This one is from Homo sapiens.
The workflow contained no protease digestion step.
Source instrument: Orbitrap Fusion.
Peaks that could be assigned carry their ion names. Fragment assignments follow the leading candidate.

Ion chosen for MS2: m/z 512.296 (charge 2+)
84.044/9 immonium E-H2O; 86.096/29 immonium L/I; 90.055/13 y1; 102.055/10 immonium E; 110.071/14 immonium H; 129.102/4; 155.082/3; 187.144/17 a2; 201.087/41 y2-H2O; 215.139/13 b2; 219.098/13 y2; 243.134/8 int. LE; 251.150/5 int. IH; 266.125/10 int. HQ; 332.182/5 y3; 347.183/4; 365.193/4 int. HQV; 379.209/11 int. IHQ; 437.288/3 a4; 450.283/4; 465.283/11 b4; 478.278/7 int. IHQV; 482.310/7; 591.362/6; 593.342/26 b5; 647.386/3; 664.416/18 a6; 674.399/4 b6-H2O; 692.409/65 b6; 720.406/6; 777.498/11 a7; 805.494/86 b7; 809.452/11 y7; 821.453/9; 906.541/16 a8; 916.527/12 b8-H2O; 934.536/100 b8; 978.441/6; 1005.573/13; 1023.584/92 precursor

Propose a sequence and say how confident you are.
TLIHQVLEA (confident)